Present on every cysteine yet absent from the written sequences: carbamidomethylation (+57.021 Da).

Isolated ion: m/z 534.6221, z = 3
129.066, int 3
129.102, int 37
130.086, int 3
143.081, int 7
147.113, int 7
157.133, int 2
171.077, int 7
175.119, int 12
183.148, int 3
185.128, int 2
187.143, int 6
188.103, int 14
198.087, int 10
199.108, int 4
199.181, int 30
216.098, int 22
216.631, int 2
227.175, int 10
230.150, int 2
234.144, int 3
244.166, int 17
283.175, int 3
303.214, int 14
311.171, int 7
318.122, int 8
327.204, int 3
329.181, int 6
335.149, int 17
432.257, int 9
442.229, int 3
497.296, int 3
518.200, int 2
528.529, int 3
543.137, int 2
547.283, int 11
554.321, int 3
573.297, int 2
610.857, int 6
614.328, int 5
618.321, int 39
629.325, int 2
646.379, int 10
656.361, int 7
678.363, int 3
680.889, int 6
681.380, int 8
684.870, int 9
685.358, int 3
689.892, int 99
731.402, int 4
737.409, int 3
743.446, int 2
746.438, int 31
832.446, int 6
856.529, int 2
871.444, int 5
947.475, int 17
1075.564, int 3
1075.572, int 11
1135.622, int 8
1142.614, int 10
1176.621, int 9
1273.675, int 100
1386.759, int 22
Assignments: {"175.12": "y1", "303.21": "y2", "432.26": "y3", "216.63": "y3++", "547.28": "y4", "618.32": "y5", "731.40": "y6", "832.45": "y7", "947.48": "y8", "1075.57": "y9", "1176.62": "y10", "1273.68": "y11", "1386.76": "y12", "216.10": "b2", "329.18": "b3", "871.44": "b8", "684.87": "y12-H2O++", "198.09": "b2-H2O", "311.17": "b3-H2O", "188.10": "a2", "157.13": "int. IA-CO", "185.13": "int. IA", "199.11": "int. PT", "230.15": "int. TK", "327.20": "int. PTK", "442.23": "int. PTKD", "656.36": "int. PTKDTI"}
Peptide call: NTLPTKDTIADEKR
How sure: very high, 99%
Mods: none
Monoisotopic mass: 1600.8420 Da
Precursor mass error: +1.5 ppm
Cleavages seen: 12 of 13
Source protein: Thypedin (NEMVEDRAFT_v1g238389, A7RHW3)

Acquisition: The sample under study is from Nematostella vectensis. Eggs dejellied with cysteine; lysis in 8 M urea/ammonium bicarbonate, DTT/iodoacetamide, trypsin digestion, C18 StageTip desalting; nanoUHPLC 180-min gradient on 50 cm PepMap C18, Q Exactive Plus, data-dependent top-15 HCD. Proteolysis was carried out with trypsin. The peak lists were processed by MaxQuant, which moves fragments of known charge to their 1+ m/z.